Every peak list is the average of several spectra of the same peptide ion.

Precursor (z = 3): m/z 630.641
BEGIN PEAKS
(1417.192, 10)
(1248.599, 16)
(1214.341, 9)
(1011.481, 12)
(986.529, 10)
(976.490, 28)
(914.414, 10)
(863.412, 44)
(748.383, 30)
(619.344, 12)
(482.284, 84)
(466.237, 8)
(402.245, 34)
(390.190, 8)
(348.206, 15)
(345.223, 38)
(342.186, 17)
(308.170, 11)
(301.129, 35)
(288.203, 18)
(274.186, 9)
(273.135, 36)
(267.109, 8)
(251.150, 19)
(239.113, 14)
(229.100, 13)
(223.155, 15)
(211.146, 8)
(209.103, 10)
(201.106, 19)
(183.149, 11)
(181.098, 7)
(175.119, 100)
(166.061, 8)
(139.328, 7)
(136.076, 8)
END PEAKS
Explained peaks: y1 +R at 175.119, y2 +V at 274.186, y3 +A at 345.223, y4 +H at 482.284, y5 +H at 619.344, y6 +E at 748.383, y7 +D at 863.412, y8 +I at 976.490, y11 +GSQ at 1248.599, b2 +MP at 229.100, b3 +L at 342.186, b8 at 914.414, a2 at 201.106, int(PL-CO) at 183.149, int(HA) at 209.103, int(PL) at 211.146, int(LH-CO) at 223.155, int(EH-CO) at 239.113, int(LH) at 251.150, int(EH) at 267.109, int(HY-CO) at 273.135, int(HY) at 301.129, int(HAV) at 308.170, int(PLH) at 348.206, immonium Y at 136.076
Best hit: MPLHYGSQIDEHHAVR
How sure: very high
PTMs: none
Molecular formula: C82H124N26O24S
Calculated monoisotopic mass: 1888.9002 Da
Explained intensity: 83%
Bond coverage: 11 of 15
Protein: Aminomethyltransferase (gcvT, P27248)
Location: 26-41

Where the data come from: The sample material stems from Escherichia coli. Note that fragmentation was by HCD.